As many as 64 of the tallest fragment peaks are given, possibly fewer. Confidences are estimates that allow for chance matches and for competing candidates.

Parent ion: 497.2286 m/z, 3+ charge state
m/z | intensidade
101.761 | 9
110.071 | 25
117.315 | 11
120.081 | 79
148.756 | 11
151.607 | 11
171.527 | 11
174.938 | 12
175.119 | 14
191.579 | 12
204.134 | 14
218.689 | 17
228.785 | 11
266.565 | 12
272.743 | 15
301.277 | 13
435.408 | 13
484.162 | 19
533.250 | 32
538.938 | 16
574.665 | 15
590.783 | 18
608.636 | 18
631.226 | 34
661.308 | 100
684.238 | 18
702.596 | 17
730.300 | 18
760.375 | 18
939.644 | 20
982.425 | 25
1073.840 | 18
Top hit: (+57.02)-C(+57.02)EHFVVGATC(+57.02)PR - 0.30; C(+57.02)EH(+57.02)FVVGATC(+57.02)PR - 0.25; C(+57.02)E(+57.02)HFVVGATC(+57.02)PR - 0.15
The fragments leave the site open.
Precursor neutral mass: 1488.664 Da
Peaks accounted for for the first candidate:
110.07: immonium H
120.08: immonium F
175.12: y1
484.16: b3
533.25: y4
631.23: b4
661.31: y6
730.30: b5
760.38: y7

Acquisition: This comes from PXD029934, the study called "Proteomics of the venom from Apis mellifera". The sample comes from Apis mellifera. Recorded for this sample: material: crude venom. Protease: trypsin. MS instrument: Q Exactive HF-X.